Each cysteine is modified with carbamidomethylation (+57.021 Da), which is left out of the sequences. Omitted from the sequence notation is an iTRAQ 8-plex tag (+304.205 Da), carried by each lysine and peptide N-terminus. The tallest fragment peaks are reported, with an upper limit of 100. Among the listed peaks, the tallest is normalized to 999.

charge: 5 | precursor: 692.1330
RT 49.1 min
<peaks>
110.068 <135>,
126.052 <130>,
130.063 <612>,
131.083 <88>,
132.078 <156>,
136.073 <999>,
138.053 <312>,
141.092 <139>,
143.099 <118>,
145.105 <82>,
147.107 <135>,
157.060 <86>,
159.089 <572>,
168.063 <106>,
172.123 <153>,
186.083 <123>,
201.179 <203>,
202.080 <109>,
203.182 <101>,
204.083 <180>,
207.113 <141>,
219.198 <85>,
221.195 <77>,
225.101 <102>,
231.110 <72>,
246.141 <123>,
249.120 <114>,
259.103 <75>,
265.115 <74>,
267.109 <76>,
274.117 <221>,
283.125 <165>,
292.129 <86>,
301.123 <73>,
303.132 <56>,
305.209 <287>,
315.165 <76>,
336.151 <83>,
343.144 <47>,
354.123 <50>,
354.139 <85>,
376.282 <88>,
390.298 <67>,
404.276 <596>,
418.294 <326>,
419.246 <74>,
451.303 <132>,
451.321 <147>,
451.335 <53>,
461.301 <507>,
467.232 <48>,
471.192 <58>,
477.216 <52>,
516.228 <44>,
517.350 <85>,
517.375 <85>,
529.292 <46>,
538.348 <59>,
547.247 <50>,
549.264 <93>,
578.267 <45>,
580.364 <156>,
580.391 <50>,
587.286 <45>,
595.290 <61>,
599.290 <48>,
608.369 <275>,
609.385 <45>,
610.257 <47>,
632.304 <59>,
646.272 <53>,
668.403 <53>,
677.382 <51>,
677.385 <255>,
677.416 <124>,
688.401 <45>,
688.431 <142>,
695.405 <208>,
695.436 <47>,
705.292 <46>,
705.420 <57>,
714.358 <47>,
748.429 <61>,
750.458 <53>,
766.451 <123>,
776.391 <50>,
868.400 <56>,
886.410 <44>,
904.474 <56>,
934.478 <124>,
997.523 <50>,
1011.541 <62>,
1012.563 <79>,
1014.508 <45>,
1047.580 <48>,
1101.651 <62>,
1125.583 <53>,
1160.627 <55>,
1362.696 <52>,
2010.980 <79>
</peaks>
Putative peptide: VGFSASSGQQYQSHELQSWSFTSNLLYT
Certainty: 90%
Mods: only the fixed ones | Elemental formula: C148[13C]7H226N39[15N]O50 | Theoretical neutral mass: 3455.6577 Da | Cleavages seen: 8 of 27 | Observed mass: 3455.629 Da
Explained peaks: 283.125 is y2; 404.276 is b1; 461.301 is b2; 608.369 is b3; 695.405 is b4; 997.523 is b8; 1125.583 is b9; 2010.980 is b16; 265.115 is y2-H2O; 677.385 is b4-H2O; 748.429 is b5-H2O; 376.282 is a1; 274.117 is int. GFS-H2O; 292.129 is int. GFS; 303.132 is int. TSN; 315.165 is int. SNL; 354.139 is int. SHE; 136.073 is immonium Y; 159.089 is immonium W

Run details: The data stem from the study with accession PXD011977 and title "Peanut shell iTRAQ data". The sample is from Arachis hypogaea. Sample details: run type: fraction series; material: shell; extract: high-pH reversed-phase peptide fraction; itraq channels: mixed treatment conditions. Protease used: trypsin. The mass spectrometer was TripleTOF 5600.